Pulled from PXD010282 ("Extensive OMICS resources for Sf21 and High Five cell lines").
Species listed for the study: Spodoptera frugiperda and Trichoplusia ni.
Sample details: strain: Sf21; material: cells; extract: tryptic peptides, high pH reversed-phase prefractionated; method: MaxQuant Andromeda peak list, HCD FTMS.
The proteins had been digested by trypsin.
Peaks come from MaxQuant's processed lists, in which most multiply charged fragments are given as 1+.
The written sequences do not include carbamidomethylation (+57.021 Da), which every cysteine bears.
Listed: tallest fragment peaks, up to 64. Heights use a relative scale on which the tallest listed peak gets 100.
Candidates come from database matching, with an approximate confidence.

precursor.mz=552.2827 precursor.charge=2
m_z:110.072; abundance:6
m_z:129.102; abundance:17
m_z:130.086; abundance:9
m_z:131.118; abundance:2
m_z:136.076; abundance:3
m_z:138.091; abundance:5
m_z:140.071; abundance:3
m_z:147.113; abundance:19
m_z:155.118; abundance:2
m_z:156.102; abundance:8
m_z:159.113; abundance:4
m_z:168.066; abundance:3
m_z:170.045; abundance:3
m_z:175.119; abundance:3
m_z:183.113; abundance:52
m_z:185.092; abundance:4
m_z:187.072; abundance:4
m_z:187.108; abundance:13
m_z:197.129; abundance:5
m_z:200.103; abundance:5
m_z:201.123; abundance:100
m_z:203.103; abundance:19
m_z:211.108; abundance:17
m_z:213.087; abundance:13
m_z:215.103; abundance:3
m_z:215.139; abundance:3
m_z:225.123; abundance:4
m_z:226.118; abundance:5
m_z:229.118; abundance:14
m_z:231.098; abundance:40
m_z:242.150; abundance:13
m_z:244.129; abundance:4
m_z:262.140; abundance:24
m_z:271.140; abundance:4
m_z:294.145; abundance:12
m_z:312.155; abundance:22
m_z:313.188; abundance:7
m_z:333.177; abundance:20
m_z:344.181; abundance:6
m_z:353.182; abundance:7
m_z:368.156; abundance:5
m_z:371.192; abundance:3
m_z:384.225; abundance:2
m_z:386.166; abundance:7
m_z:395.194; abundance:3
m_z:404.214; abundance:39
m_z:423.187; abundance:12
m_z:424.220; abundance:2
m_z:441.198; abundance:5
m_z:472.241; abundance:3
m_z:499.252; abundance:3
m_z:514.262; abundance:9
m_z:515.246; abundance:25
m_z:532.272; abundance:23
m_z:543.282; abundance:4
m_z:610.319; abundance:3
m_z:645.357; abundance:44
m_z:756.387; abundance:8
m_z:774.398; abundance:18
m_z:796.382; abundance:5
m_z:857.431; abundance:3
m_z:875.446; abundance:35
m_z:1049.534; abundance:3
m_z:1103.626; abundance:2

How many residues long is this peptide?
10 residues in total.

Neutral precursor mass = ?
Subtract 1.00728 from the m/z and multiply the result by 2: 1102.551 Da.

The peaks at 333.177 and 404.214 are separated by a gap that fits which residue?
The spacing comes out at 71.037. That corresponds to alanine (A), residue mass 71.037.

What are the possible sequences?
EVTEIQAADK [0.99]

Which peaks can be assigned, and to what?
129.102: y1-H2O
130.086: y1-NH3
147.113: y1
187.072: int AD
200.103: int QA
201.123: a2
203.103: int TE-CO
211.108: b2-H2O
213.087: int TE-H2O
229.118: b2
231.098: int TE
242.150: int IQ
244.129: y2-H2O
262.140: y2
271.140: int QAA
312.155: b3-H2O
313.188: int IQA
333.177: y3
344.181: int TEI
353.182: int EIQ-H2O
371.192: int EIQ
384.225: int IQAA
386.166: int QAAD
404.214: y4
441.198: b4-H2O
472.241: int TEIQ
514.262: y5-H2O
515.246: y5-NH3
532.272: y5
543.282: prec-H2O 2+
645.357: y6
756.387: y7-H2O
774.398: y7
857.431: y8-H2O
875.446: y8

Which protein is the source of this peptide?
Xaa-Pro aminopeptidase ApepP (LOC118280984, A0A9R0EZF7, Spodoptera frugiperda), residues 430 to 439 (shared; other genes: 1).

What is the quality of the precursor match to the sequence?
Calculation gives m/z 552.2826, hence an error of +0.2 ppm.